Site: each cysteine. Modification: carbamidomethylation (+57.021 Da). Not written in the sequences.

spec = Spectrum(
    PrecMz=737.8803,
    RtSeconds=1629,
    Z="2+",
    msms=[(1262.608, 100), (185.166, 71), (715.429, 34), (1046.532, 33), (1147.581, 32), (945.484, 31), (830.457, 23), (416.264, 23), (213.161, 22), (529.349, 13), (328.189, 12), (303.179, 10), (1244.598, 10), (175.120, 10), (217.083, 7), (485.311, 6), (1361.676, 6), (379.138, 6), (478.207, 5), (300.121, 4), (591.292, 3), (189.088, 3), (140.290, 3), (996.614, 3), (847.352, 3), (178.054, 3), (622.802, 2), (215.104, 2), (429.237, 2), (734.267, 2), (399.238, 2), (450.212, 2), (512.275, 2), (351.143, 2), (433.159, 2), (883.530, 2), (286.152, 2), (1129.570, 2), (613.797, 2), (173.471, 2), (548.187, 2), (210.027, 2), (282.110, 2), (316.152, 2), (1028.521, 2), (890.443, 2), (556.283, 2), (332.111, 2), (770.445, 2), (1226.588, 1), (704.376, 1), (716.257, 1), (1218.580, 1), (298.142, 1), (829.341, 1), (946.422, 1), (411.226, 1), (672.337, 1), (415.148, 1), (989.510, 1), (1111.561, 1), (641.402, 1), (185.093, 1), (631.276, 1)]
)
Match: LVDTTDDWILQR
Conf.: confident
Mods: none; Molecular formula: C65H103N17O22; Mass error: -0.2 ppm; Backbone bonds with an ion: 11 of 11; Organism: Kuenenia stuttgartiensis; Measured neutral mass: 1473.746 Da; Residues whose order the peaks leave open: none
Assigned peaks: y1 = 175.120, a2 = 185.166, internal DT-CO = 189.088, b2 = 213.161, internal VD = 215.104, internal DT = 217.083, y2-NH3 = 286.152, internal VDT-H2O = 298.142, y2 = 303.179, internal VDT = 316.152, b3 = 328.189, internal TDD = 332.111, y3-NH3 = 399.238, b4-H2O = 411.226, y3 = 416.264, b4 = 429.237, internal DTTD = 433.159, b5-H2O = 512.275, y4 = 529.349, y10-H2O++ = 622.802, y11-H2O++ = 672.337, y5 = 715.429, y6 = 830.457, y7 = 945.484, b8 = 946.422, y8-H2O = 1028.521, y8 = 1046.532, y9-H2O = 1129.570, y9 = 1147.581, y10-H2O = 1244.598, y10 = 1262.608, y11 = 1361.676

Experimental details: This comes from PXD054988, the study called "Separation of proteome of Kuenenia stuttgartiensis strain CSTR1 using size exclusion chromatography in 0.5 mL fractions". Organism: Candidatus Kuenenia stuttgartensis. Cell extract of the anammox bacterium Kuenenia stuttgartiensis strain CSTR1 was separated by size exclusion chromatography into 0.5 mL fractions. Each fraction and the crude extract were analysed by shotgun proteomics to map protein elution profiles. Sample conditions: run type: fraction series; strain: CSTR1; material: cell extract; extract: size exclusion fraction F18 (0.5 mL); fraction: F18. Protease: trypsin. Instrument and fragmentation method: Orbitrap Fusion, HCD.